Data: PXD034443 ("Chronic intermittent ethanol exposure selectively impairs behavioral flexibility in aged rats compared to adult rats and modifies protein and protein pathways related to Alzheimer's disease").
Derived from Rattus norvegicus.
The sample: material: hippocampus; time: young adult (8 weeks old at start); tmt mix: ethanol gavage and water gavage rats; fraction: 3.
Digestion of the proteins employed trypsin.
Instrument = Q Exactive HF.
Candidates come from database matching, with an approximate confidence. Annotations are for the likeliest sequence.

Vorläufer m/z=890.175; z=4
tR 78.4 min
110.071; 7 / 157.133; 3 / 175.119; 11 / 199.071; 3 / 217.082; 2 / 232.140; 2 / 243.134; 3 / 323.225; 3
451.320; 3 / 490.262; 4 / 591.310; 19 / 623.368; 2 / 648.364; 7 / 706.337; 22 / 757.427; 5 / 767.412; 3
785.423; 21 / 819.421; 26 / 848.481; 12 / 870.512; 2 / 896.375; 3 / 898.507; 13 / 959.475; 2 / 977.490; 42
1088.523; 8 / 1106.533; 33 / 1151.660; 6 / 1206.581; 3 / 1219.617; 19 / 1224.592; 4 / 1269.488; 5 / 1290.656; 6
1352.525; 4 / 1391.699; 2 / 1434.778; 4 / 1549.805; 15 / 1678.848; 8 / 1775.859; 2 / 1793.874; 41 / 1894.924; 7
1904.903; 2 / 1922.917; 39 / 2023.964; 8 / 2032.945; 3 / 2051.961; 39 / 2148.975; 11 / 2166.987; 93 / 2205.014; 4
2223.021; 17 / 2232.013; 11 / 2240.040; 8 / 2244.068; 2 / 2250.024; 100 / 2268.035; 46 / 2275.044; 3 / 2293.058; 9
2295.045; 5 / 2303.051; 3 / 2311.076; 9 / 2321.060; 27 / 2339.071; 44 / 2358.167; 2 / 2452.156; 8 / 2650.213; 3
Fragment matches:
mz,ion
175.119,y1 +R
490.262,y4 +SLD
591.310,y5 +T
706.337,y6 +D
819.421,y7 +L
977.490,y9 +SA
1106.533,y10 +E
1219.617,y11 +L
1290.656,y12 +A
1391.699,y13 +T
648.364,b4
785.423,b5 +H
898.507,b6 +L
1151.660,b8 +PR
1434.778,b11 +PGE
1549.805,b12 +D
1678.848,b13 +E
1793.874,b14 +D
1922.917,b15 +E
2051.961,b16 +E
2166.987,b17 +D
2268.035,b18 +T
2339.071,b19 +A
2452.156,b20 +L
959.475,y9-H2O
1088.523,y10-H2O
767.412,b5-H2O
1775.859,b14-H2O
1904.903,b15-H2O
2148.975,b17-H2O
2250.024,b18-H2O
2321.060,b19-H2O
2650.213,b22-H2O
757.427,a5
870.512,a6
1894.924,a15
2023.964,a16
2240.040,a18
2311.076,a19
199.071,int DT-H2O
217.082,int DT
243.134,int LE
110.071,immonium H
Sequence: [TMTpro]-GQGTHLPRPGEDEDEEDTALESALDTSLDR
Confidence: near certain, 99%
Mods: a TMTpro tag on the N-terminus
Chemical formula: C140[13C]7H234N40[15N]2O60
Calculated mass: 3556.6726 Da
Share of listed intensity explained: 88%
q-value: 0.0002
Order not shown by the fragments: G1-T4, P7-R8, P9-E11, S22-A23, S27-D29